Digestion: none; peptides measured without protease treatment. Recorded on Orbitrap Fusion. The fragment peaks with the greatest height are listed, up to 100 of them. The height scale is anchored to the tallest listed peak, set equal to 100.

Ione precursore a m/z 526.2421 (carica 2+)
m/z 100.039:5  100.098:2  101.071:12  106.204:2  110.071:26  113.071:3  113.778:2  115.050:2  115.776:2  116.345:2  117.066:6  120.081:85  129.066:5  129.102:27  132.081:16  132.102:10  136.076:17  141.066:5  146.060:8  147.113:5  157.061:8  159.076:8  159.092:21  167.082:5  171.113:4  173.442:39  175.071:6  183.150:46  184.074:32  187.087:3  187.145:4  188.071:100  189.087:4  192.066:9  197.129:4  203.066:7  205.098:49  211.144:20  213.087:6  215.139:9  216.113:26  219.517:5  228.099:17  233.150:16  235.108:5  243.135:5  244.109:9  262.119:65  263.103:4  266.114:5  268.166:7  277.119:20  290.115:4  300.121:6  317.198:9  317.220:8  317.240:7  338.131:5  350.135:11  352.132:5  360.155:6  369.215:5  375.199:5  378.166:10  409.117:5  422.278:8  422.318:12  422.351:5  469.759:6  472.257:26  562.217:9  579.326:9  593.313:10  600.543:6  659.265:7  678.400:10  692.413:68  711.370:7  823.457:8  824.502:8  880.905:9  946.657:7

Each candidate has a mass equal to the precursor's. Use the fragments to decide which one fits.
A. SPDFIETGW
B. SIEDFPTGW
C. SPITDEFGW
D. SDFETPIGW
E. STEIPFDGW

SDFETPIGW, listed as D.

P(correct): 99%
Fragment matches: immonium F at 120.081 | immonium W at 159.092 | a2 at 175.071 | y1-H2O at 187.087 | b2 at 203.066 | y1 at 205.098 | y2-H2O at 244.109 | y2 at 262.119 | internal-PIG at 268.166 | b3 at 350.135 | internal-FET-H2O at 360.155 | internal-TPIG at 369.215 | y3 at 375.199 | internal-FET at 378.166 | y4 at 472.257 | b5-H2O at 562.217 | b6-H2O at 659.265